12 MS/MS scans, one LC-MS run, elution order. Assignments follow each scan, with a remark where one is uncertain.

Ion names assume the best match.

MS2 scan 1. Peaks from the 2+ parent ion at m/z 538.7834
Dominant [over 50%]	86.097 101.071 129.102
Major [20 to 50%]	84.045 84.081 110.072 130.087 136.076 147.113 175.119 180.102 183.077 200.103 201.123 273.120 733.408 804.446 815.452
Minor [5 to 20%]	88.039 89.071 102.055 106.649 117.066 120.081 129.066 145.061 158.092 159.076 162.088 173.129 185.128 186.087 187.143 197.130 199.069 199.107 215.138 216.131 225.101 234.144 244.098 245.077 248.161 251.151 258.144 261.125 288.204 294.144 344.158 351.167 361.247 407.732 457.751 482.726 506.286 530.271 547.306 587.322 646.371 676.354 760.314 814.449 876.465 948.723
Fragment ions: 147.113 [y1 +K] | 248.161 [y2 +T] | 361.247 [y3 +I] | 547.306 [y5 +DA] | 646.371 [y6 +V] | 733.408 [y7 +S] | 804.446 [y8 +A] | 145.061 [b2 +SG] | 273.120 [b3 +Q] | 344.158 [b4 +A] | 129.102 [y1-H2O] | 130.087 [y1-NH3] | 457.751 [y9-H2O 2+] | 117.066 [a2] | 530.271 [precursor-NH3 2+] | 258.144 [internal ASV] | 84.045 [immonium Q-NH3] | 84.081 [immonium K-NH3] | 86.097 [immonium L/I] | 88.039 [immonium D] | 101.071 [immonium Q]
Suggested sequence: SGQASVDAITK - 99%
PTMs: none
Elemental formula: C44H77N13O18
Monoisotopic mass: 1075.5510 Da
Explained intensity: 50%
From protein: Epiplakin 1 (EPPK1, A0A3Q1LMV9)
Position in protein: 2200-2210
Order taken from the database: S1-G2, D7-A8

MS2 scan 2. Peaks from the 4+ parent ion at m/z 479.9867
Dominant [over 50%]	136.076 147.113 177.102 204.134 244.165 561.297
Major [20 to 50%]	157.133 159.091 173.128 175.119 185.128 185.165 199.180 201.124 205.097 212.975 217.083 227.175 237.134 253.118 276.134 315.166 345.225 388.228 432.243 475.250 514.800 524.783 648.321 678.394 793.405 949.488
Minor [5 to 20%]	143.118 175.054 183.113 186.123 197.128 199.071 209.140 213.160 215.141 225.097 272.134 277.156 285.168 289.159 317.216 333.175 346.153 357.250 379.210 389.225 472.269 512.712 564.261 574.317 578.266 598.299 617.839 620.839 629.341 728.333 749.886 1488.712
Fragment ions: 147.113 [y1 +K] | 204.134 [y2 +G] | 333.175 [y3 +E] | 432.243 [y4 +V] | 648.321 [y6 +SE] | 578.266 [b9 2+] | 186.123 [y2-H2O] | 315.166 [y3-H2O] | 159.091 [immonium W]
Suggested sequence: M[+15.9949]EIHKNEAWLSEVEGK as its M+1 isotope - 65%; MEIHKNEAW[+15.9949]LSEVEGK as its M+1 isotope - 20%
From protein: Formin-binding protein 1-like (FNBP1L, A0A3Q1MAC0)
Position in protein: 463-478

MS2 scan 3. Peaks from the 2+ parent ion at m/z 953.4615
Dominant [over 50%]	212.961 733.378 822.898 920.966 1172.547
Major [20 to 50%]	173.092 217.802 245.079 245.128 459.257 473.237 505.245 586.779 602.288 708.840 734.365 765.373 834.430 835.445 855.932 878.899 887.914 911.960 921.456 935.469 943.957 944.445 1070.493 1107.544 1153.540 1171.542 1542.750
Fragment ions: 733.378 [y6] | 834.430 [y7 +T] | 1542.750 [y15] | 505.245 [b5] | 1172.547 [b12] | 586.779 [b12 2+] | 708.840 [b14 2+ +PF] | 765.373 [b15 2+ +I] | 822.898 [b16 2+ +D] | 878.899 [b17-NH3 2+] | 920.966 [precursor-CH4SO 2+] | 943.957 [precursor-H2O 2+] | 944.445 [precursor-NH3 2+] | 245.079 [internal DE] | 245.128 [internal PF] | 602.288 [internal PFIDE]
Suggested sequence: KSM[+15.9949]AASGN[+0.9840]LGHTPFIDEL as its M+1 isotope - 55%; other - 45%

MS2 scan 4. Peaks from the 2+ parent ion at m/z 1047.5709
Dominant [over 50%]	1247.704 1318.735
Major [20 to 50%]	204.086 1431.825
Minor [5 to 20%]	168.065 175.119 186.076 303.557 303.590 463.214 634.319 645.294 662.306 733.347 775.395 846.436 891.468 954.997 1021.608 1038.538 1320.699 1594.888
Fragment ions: 175.119 [y1 +R] | 1021.608 [y8] | 1247.704 [y10 +PE] | 1318.735 [y11 +A] | 1431.825 [y12 +I] | 1594.888 [y13 +Y] | 954.997 [y16 2+ +QGE] | 662.306 [b6] | 775.395 [b7 +I] | 846.436 [b8 +A] | 645.294 [b6-NH3] | 634.319 [a6] | 1038.538 [precursor-NH3 2+]
Suggested sequence: LAQGEYIAPEKIETVYIR as its M+1 isotope - 90%
PTMs: none
Elemental formula: C96H153N23O29
Monoisotopic mass: 2092.1205 Da
Explained intensity: 70%
From protein: Long-chain-fatty-acid--CoA ligase (ACSL5, A0AAA9U1A1)
Position in protein: 580-597
Order taken from the database: L1-A2, Q3-E5, P9-E10, K11-I17

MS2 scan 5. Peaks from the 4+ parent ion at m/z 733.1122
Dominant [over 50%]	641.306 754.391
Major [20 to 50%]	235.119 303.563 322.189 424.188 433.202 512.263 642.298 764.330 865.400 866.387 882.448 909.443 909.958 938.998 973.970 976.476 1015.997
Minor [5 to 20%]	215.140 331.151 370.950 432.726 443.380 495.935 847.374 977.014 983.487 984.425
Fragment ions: 322.189 [y2 +FR] | 512.263 [y3 +W[+3.9949]] | 641.306 [y4 +E] | 754.391 [y5 +I] | 882.448 [y6 +Q] | 983.487 [y7 +T] | 976.476 [y15 2+] | 235.119 [b2 +HP] | 764.330 [b7] | 909.443 [b16 2+] | 973.970 [b17 2+ +E] | 432.726 [y6-H2O 2+] | 331.151 [b3-H2O] | 847.374 [b8-H2O] | 424.188 [b8-H2O 2+] | 1015.997 [b18-NH3 2+] | 215.140 [internal TI]
Suggested sequence: HPNGTQETILLNHTFNETQIEW[+3.9949]FR - 40%; other - 60%

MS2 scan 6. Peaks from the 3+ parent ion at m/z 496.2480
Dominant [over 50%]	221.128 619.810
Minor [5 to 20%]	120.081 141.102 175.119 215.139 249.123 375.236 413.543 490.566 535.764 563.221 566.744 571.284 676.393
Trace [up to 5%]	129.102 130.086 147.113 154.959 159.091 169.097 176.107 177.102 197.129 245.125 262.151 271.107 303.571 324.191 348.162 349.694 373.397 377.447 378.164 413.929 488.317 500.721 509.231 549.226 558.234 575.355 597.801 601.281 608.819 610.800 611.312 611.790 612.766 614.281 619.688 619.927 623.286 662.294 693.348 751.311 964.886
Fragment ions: 175.119 [y1 +R] | 262.151 [y2 +S] | 375.236 [y3 +L] | 488.317 [y4 +I] | 575.355 [y5 +S] | 676.393 [y6 +T] | 535.764 [y9 2+ +WAD[+21.9819]] | 571.284 [y10 2+ +A] | 619.810 [y11 2+ +P] | 413.543 [y11 3+] | 693.348 [y12 2+ +F] | 249.123 [b2 +TF] | 245.125 [y2-NH3] | 610.800 [y11-H2O 2+] | 221.128 [a2] | 490.566 [precursor-NH3 3+] | 141.102 [internal PA-CO] | 169.097 [internal PA] | 563.221 [internal PAWAD[+21.9819]] | 120.081 [immonium F] | 159.091 [immonium W]
Suggested sequence: TFPAWADTSILSR with a sodium ion in place of a proton (+21.982 Da); the site is not settled - 90%
From protein: Methylmalonate-semialdehyde/malonate-semialdehyde dehydrogenase [acylating], mitochondrial (ALDH6A1, Q07536)
Position in protein: 91-103

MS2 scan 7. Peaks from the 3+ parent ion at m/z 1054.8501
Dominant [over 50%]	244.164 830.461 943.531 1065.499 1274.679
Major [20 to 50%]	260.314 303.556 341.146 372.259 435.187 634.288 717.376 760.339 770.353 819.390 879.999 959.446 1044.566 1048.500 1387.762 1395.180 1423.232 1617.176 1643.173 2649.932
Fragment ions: 244.164 [y2 +PK] | 372.259 [y3 +K] | 717.376 [y6 +ETD] | 830.461 [y7 +I] | 1274.679 [y11] | 1387.762 [y12 +I] | 1065.499 [b12] | 760.339 [b9-H2O] | 1048.500 [precursor-NH3 3+]
Suggested sequence: APGFGGFGSSTVSGGSTTSMITETIIETDKPK as its M+2 isotope - 90%
PTMs: none
Elemental formula: C136H218N34O50S
Monoisotopic mass: 3159.5282 Da
Explained intensity: 44%
From protein: Coatomer subunit delta (ARCN1, P53619)
Position in protein: 180-211
Order taken from the database: A1-V12, S13-M20, T22-I25, E27-D29, P31-K32

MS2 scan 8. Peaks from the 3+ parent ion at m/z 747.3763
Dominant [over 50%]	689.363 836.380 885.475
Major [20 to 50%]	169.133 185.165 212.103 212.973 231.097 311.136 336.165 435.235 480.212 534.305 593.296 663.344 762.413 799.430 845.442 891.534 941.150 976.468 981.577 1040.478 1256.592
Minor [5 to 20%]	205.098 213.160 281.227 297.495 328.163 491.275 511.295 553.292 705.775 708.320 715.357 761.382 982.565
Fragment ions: 689.363 [y6] | 885.475 [y8 +PV] | 336.165 [b3 +[+27.9949]-GLH] | 435.235 [b4 +V] | 534.305 [b5 +V] | 663.344 [b6 +E] | 762.413 [b7 +V] | 1256.592 [b11] | 845.442 [b8-H2O]
Suggested sequence: [+27.9949]-GLHVVEVTYDDVPVPNSPFK - 35%; other - 65%

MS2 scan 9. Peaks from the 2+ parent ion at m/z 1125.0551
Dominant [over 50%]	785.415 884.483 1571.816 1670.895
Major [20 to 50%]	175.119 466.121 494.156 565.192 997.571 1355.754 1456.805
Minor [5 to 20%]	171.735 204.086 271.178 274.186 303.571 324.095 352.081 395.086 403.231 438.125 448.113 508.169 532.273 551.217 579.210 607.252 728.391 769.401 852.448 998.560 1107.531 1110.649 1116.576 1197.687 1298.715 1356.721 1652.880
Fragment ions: 175.119 [y1 +R] | 274.186 [y2 +V] | 403.231 [y3 +E] | 532.273 [y4 +E] | 728.391 [y6 +PV] | 785.415 [y7 +G] | 884.483 [y8 +V] | 997.571 [y9 +I] | 1110.649 [y10 +L] | 1197.687 [y11 +S] | 1298.715 [y12 +T] | 1355.754 [y13 +G] | 1456.805 [y14 +T] | 1571.816 [y15 +D] | 1670.895 [y16 +V] | 395.086 [b4] | 466.121 [b5 +A] | 579.210 [b6 +I] | 1652.880 [y16-H2O] | 448.113 [b5-H2O] | 438.125 [a5] | 551.217 [a6] | 352.081 [internal C[+47.9847]EA]
Suggested sequence: GGC[+47.9847]EAIVDTGTSLIVGPVEEVR - 85%; other - 15%
PTMs: trioxidation on C3
Elemental formula: C93H157N25O37S
Monoisotopic mass: 2248.0893 Da
Explained intensity: 78%
Order taken from the database: G1-E4, P17-V18

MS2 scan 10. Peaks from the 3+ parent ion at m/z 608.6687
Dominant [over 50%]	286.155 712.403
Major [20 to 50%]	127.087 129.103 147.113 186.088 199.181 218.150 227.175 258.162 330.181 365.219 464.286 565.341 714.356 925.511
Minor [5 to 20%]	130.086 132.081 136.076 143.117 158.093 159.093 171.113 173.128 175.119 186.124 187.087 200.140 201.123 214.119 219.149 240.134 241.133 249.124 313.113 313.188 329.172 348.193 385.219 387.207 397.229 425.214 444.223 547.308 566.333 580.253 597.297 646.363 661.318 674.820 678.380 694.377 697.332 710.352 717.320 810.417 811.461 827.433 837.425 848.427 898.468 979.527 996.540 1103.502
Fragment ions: 147.113 [y1 +K] | 218.150 [y2 +A] | 365.219 [y3 +F] | 464.286 [y4 +V] | 565.341 [y5 +T] | 712.403 [y6 +F] | 811.461 [y7 +V] | 925.511 [y8 +N] | 996.540 [y9 +A] | 286.155 [b2 +VW] | 385.219 [b3 +V] | 714.356 [b7] | 827.433 [b8 +L] | 898.468 [b9 +A] | 129.103 [y1-H2O] | 130.086 [y1-NH3] | 200.140 [y2-H2O] | 201.123 [y2-NH3] | 348.193 [y3-NH3] | 397.229 [y7-H2O 2+] | 979.527 [y9-NH3] | 697.332 [b7-NH3] | 810.417 [b8-NH3] | 258.162 [a2] | 143.117 [internal GL-CO] | 158.093 [internal AN-CO] | 171.113 [internal GL] | 186.088 [internal AN] | 186.124 [internal NV-CO] | 214.119 [internal NV] | 249.124 [internal FT] | 159.093 [immonium W]
Suggested sequence: VWVTNGGLANVFTVFAK as its M+1 isotope - 99%
PTMs: none
Elemental formula: C87H131N21O22
Monoisotopic mass: 1821.9778 Da
Explained intensity: 63%
From protein: Complex I assembly factor ACAD9, mitochondrial (ACAD9, A0A3Q1MP25)
Position in protein: 211-227
Order taken from the database: V1-W2, T4-G7

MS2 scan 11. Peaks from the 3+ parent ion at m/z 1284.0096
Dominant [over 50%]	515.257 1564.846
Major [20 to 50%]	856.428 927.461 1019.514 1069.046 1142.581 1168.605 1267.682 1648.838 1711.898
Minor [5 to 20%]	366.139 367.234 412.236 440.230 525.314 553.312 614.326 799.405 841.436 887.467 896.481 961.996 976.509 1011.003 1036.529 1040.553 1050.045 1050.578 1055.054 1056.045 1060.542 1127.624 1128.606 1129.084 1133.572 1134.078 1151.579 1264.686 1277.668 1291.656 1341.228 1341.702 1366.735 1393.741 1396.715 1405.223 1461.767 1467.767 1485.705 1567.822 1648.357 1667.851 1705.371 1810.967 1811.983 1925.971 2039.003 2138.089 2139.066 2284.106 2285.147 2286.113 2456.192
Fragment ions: 515.257 [y4] | 614.326 [y5 +V] | 799.405 [y7 +GQ] | 856.428 [y8 +G] | 927.461 [y9 +A] | 1040.553 [y10 +L] | 1168.605 [y11 +Q] | 1267.682 [y12 +V] | 1366.735 [y13 +V] | 1467.767 [y14 +T] | 1564.846 [y15 +P] | 1711.898 [y16 +F] | 1810.967 [y17 +V] | 1925.971 [y18 +D] | 1129.084 [y21 2+ +SLM] | 1648.357 [y31 2+] | 440.230 [b4] | 553.312 [b5 +L] | 1127.624 [b11] | 1264.686 [b12 +H] | 1393.741 [b13 +E] | 896.481 [b17 2+] | 961.996 [b18 2+ +M] | 1019.514 [b19 2+ +D] | 1069.046 [b20 2+ +V] | 1142.581 [b21 2+ +F] | 1151.579 [y11-NH3] | 2039.003 [y19-H2O] | 887.467 [b17-H2O 2+] | 1133.572 [b21-H2O 2+] | 412.236 [a4] | 525.314 [a5] | 1277.668 [precursor-NH3 3+] | 367.234 [internal PGVL] | 1134.078 [b21-H2O 2+ iso1] | 1811.983 [y17 iso1]
Suggested sequence: WPGVLPAGHVIHEPTSLMDVFPTVVQLAGGQVPQDR as its M+2 isotope - 99%
PTMs: none
Elemental formula: C175H271N47O49S
Monoisotopic mass: 3846.9879 Da
Explained intensity: 75%
From protein: Sulfatase N-terminal domain-containing protein (LOC516494, A0ABI0NMJ8)
Position in protein: 398-433
Order taken from the database: W1-V4, P6-I11, P14-T15, S16-L17, G30-Q31, P33-R36

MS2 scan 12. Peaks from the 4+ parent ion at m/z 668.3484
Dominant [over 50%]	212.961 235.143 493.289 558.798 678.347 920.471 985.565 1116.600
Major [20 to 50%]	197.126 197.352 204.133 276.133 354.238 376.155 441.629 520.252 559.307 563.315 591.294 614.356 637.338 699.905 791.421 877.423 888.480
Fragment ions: 204.133 [y2 +GK] | 563.315 [y5 +M[+15.9949]IV] | 678.347 [y6 +D] | 791.421 [y7 +I] | 920.471 [y8 +E] | 1116.600 [y10 +PV] | 558.798 [y10 2+] | 520.252 [b4] | 591.294 [b5 +A] | 877.423 [b9] | 235.143 [a2] | 197.126 [internal PV] | 276.133 [internal FQ]
Suggested sequence: YVWAATAGGVFQSITPVEIDM[+15.9949]IVGK as its M+2 isotope - 90%
PTMs: oxidation on M21
Elemental formula: C123H190N28O36S
Monoisotopic mass: 2667.3618 Da
Explained intensity: 55%
From protein: Profilin-2 (PFN2, Q09430)
Position in protein: 30-54
Order taken from the database: Y1-A4, T6-G9, V10-T15, P16-V17, M21-V23, G24-K25

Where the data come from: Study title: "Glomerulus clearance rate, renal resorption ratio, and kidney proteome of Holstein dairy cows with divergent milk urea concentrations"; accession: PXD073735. The analysed material came from Bos taurus. Enzyme used for proteolysis: trypsin. Instrument: Q Exactive HF.